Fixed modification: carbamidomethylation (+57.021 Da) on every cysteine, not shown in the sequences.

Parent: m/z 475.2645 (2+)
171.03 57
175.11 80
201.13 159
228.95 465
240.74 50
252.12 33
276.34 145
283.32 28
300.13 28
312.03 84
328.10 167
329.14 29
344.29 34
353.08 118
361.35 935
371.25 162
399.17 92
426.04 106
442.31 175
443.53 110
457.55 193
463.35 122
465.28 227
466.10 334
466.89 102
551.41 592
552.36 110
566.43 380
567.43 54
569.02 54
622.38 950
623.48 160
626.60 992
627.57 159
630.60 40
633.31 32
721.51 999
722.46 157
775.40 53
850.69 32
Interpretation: VEVAAPAHR
Match confidence: very high, 99%
Not ruled out: n/a
Formula: C41H68N14O12; Monoisotopic mass: 948.5141 Da; Precursor error: +0.4 ppm; Matched intensity: 68%; Cleavages seen: 7 of 8; From protein: Ataxin-1-like (ATXN1L, P0C7T5); Protein positions: 320-328; Neutral mass: 948.514 Da; Order taken from the database: P6-A7
Peak labels: y7 721.51; y6 622.38; y7²⁺ 361.35; y5 551.41; b2 228.95; precursor-H2O²⁺ 466.10; a5 442.31; b3 328.10; a4 371.25; y6 iso1 623.48; a2 201.13; y7 iso1 722.46; y5²⁺ 276.34; y5 iso1 552.36; y8²⁺ 426.04; b4 399.17; y2 312.03; y1 175.11; b8 775.40; y4²⁺ 240.74; a3 300.13

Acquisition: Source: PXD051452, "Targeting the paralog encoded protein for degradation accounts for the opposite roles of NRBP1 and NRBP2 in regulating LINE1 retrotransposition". The analysed material came from Homo sapiens. The sample: strain: MCF-7; material: cells; extract: immunoprecipitate, in-gel trypsin digest. The proteins underwent trypsin digestion. Fragments were measured at unit resolution, so match them within 0.5 m/z.